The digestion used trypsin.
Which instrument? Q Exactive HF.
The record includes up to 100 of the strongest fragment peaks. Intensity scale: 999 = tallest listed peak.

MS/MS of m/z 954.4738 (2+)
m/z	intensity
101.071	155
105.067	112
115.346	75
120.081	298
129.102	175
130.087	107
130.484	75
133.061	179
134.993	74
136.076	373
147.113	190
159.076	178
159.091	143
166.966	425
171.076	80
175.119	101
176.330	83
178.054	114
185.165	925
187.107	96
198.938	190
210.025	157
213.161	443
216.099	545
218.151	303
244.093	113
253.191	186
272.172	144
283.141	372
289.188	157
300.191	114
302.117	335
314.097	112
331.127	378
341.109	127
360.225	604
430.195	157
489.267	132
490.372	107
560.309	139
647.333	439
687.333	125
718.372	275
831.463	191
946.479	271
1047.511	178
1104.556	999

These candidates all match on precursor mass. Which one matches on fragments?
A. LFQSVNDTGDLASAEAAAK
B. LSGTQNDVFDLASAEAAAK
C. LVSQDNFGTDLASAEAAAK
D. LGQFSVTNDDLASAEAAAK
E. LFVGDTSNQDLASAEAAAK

Choose C, LVSQDNFGTDLASAEAAAK.

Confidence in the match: 99%
Peaks accounted for: 1104.556 (y12), 185.165 (a2), 360.225 (y4), 216.099 (internal SQ), 213.161 (b2), 647.333 (y7), 331.127 (internal SQD), 218.151 (y2), 120.081 (Imm-F), 718.372 (y8), 946.479 (y10), 831.463 (y9), 147.113 (y1), 159.076 (internal GT), 129.102 (y1-H2O), 430.195 (internal VSQD), 289.188 (y3), 101.071 (Imm-Q), 560.309 (y6), 489.267 (y5), 300.191 (b3), 244.093 (internal QD), 130.087 (y1-NH3), 187.107 (internal VS)